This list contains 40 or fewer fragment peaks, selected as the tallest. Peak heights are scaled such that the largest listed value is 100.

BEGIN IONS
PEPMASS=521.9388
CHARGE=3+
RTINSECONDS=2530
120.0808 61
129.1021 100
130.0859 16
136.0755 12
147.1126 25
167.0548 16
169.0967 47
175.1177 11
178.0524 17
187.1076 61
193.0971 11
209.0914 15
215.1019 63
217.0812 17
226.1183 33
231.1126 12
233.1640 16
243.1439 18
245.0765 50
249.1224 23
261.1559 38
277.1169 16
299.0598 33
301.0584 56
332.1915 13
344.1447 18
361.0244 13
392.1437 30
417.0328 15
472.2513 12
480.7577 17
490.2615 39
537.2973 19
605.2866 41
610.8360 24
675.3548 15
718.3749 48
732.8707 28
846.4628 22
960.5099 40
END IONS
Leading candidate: VDEFLNKLDGTANK
Confidence: secure, 99%
Close rivals: none close
Modified residues: none; Calculated monoisotopic mass: 1562.7940 Da; Explained intensity: 74%; Protein match: Enolase (ASPBRDRAFT_129036, A0A1L9UGE4); Species: Aspergillus brasiliensis; Precursor neutral mass: 1562.795 Da; Order taken from the database: G10-T11
Labelled peaks: 120.0808 -> imm(F), 129.1021 -> y1-H2O, 130.0859 -> y1-NH3, 147.1126 -> y1, 187.1076 -> a2, 215.1019 -> b2, 217.0812 -> internal DE-CO, 243.1439 -> y2-H2O, 245.0765 -> internal DE, 249.1224 -> internal EF-CO, 261.1559 -> y2, 277.1169 -> internal EF, 332.1915 -> y3, 344.1447 -> b3, 392.1437 -> internal DEF, 472.2513 -> y5-H2O, 480.7577 -> y9(2+), 490.2615 -> y5, 537.2973 -> y10(2+), 605.2866 -> y6, 610.8360 -> y11(2+), 675.3548 -> y12(2+), 718.3749 -> y7, 732.8707 -> y13(2+), 846.4628 -> y8, 960.5099 -> y9

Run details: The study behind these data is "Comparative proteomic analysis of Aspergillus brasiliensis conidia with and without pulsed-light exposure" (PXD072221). Sample organism: Aspergillus brasiliensis CBS 101740. Conditions of this sample: strain: CBS 101740; material: conidia; treatment: pulsed light; dose: 1.24 J/cm2. The sample was digested using trypsin. MS instrument: Q Exactive HF.